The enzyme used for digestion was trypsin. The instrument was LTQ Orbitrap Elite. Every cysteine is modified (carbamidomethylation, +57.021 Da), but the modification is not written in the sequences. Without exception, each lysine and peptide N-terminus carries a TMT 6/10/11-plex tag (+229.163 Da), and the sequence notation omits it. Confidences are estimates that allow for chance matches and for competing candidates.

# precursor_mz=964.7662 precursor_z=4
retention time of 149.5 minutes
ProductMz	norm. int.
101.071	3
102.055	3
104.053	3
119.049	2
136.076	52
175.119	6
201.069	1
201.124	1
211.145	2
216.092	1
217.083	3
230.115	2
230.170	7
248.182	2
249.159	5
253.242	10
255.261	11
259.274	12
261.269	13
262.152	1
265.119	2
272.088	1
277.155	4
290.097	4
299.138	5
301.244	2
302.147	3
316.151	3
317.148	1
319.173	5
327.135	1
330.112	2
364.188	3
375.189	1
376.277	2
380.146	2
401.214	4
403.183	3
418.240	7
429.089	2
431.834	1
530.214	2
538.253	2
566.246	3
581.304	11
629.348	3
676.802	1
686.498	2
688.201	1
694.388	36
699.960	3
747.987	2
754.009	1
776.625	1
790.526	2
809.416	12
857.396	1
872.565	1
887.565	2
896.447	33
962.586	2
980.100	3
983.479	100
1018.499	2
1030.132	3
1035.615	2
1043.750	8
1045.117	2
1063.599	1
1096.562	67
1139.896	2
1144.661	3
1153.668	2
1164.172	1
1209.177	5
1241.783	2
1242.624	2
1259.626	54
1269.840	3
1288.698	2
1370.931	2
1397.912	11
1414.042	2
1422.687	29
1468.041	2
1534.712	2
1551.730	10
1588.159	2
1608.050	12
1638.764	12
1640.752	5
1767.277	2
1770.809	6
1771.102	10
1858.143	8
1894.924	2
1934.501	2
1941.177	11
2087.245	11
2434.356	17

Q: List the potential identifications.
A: VKKPEQPLYSTQMSEYYLSSDLYVGSR
Match confidence: 0.99

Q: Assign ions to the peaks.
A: 101.071 = immonium Q, 102.055 = immonium E, 104.053 = immonium M, 136.076 = immonium Y, 175.119 = y1, 201.124 = LS internal, 211.145 = PL internal, 217.083 = SE internal, 230.115 = TQ internal, 230.170 = intact tag, 249.159 = LY-28 internal, 262.152 = y2, 272.088 = SSD-18 internal, 277.155 = LY internal, 290.097 = SSD internal, 299.138 = YY-28 internal, 301.244 = a1, 302.147 = y3-17, 316.151 = SDL internal, 317.148 = STQ internal, 319.173 = y3, 327.135 = YY internal, 364.188 = LYS internal, 380.146 = SEY internal, 401.214 = y4-17, 403.183 = LSSD internal, 418.240 = y4, 581.304 = y5, 686.498 = b2, 694.388 = y6, 747.987 = b7^2, 809.416 = y7, 896.447 = y8, 980.100 = b11^2, 983.479 = y9, 1035.615 = b12-17^2, 1043.750 = b3, 1096.562 = y10, 1144.661 = b14-17^2, 1209.177 = b15-17^2, 1259.626 = y11, 1269.840 = b5, 1397.912 = b6, 1422.687 = y12, 1534.712 = y13-17, 1551.730 = y13, 1608.050 = b8, 1638.764 = y14, 1771.102 = b9, 1858.143 = b10, 1941.177 = b11-18, 2087.245 = b12, 2434.356 = b15

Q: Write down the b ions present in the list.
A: b2, b3, b5, b6, b7, b8, b9, b10, b11, b12 and b15.